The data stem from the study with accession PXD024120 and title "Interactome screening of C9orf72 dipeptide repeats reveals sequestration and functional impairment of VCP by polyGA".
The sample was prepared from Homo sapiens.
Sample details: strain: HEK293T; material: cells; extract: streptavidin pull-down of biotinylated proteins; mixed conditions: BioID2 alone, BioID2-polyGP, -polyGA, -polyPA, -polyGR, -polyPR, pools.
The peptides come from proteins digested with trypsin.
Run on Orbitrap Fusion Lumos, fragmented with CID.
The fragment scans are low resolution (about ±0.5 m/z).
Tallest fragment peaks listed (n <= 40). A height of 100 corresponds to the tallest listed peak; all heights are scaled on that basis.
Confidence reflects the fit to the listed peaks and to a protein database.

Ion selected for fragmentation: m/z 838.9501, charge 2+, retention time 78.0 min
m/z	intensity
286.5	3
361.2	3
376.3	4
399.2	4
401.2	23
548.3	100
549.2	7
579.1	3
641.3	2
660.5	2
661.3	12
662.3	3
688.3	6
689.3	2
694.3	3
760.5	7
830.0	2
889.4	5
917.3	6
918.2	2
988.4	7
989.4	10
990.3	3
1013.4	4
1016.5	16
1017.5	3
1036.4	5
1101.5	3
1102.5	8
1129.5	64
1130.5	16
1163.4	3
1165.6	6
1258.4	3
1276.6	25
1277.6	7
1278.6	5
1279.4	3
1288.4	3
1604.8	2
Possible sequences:
- GDLIIEFEVIFPER | firm
Modified residues: none
Chemical formula: C79H121N17O23
Bond coverage: 7 of 13
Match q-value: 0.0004
From protein: DnaJ homolog subfamily B member 1 (DNAJB1, P25685)
Species: Homo sapiens
Order not shown by the fragments: G1-I4, F7-E8, P12-R14
Annotated peaks:
* 548.3 = y4+
* 1129.5 = b10+
* 1276.6 = b11+
* 401.2 = y3+
* 1016.5 = b9+
* 1130.5 = b10+ M+1
* 661.3 = y5+
* 1277.6 = b11+ M+1
* 988.4 = a9+
* 760.5 = y6+
* 549.2 = y4+ M+1
* 1165.6 = y9+
* 917.3 = b8+
* 1036.4 = y8+
* 399.2 = b4+
* 1101.5 = a10+
* 662.3 = y5+ M+1
* 1017.5 = b9+ M+1
* 641.3 = b6+
* 918.2 = b8+ M+1
* 830.0 = prec-H2O++